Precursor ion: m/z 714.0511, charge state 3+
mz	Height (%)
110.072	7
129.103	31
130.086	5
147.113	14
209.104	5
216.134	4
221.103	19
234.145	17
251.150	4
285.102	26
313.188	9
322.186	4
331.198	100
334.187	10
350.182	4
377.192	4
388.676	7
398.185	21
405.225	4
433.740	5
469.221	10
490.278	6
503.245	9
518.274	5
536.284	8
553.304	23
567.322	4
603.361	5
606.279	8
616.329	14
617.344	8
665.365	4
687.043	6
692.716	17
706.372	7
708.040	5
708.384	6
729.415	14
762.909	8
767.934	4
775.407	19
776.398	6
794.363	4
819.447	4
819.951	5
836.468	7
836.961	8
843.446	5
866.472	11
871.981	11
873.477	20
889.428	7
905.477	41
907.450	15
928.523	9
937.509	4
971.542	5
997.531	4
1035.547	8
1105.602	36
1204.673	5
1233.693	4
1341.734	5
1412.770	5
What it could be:
- M(+15.99)HLAHSTLKPAAHLIGDPSK	0.99
PTMs: oxidation on M1
Monoisotopic mass: 2139.1259 Da
Mass error: +2.6 ppm
Explained intensity: 85%
Measured neutral mass: 2139.131 Da
Residues whose order the peaks leave open: M1-H2, S6-T7, P10-A11, G16-D17
Identified fragments: 110.072 H immonium, 129.103 y1-H2O, 130.086 y1-NH3, 147.113 y1, 209.104 internal-AH, 216.134 y2-H2O, 221.103 b2-CH4SO, 234.145 y2, 251.150 internal-HL, 285.102 b2, 313.188 y3-H2O, 322.186 internal-HLA, 331.198 y3, 334.187 b3-CH4SO, 377.192 internal-PAAH, 388.676 b7-H2O++, 398.185 b3, 405.225 b4-CH4SO, 433.740 y8++, 469.221 b4, 490.278 internal-PAAHL, 503.245 y5, 518.274 b9++, 553.304 y11++, 603.361 internal-PAAHLI, 606.279 b5, 616.329 y6, 692.716 prec-CH4SO+++, 706.372 b13++, 708.040 prec-H2O+++, 729.415 y7, 762.909 b14++, 767.934 y15++, 794.363 b7, 819.447 b15++, 819.951 b15++ isotope, 836.468 y16++, 843.446 b8-CH4SO, 866.472 y8, 871.981 y17++, 889.428 b8-H2O, 905.477 b17++, 907.450 b8, 928.523 y18++, 937.509 y9, 971.542 b9-CH4SO, 1035.547 b9, 1105.602 y11, 1233.693 y12

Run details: The sample was obtained from Homo sapiens. The protease used was trypsin. The fragmentation method was HCD.